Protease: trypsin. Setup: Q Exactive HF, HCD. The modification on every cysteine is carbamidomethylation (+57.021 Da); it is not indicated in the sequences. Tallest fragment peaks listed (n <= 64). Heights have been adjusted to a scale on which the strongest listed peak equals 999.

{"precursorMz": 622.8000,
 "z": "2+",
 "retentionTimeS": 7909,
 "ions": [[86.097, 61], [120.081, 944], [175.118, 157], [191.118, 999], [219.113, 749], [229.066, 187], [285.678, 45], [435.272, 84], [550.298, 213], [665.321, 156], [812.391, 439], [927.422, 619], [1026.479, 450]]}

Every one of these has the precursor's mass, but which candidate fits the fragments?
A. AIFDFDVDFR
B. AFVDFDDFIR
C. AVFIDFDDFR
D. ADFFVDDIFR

The answer is AFVDFDDFIR, option B. The number of matched b and y ions is 1 for A, 8 for B, 2 for C and 4 for D.

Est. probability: 0.99
Fragment assignments: immonium L/I = 86.097, immonium F = 120.081, y1 = 175.118, a2 = 191.118, b2 = 219.113, y3 = 435.272, y4 = 550.298, y5 = 665.321, y6 = 812.391, y7 = 927.422, y8 = 1026.479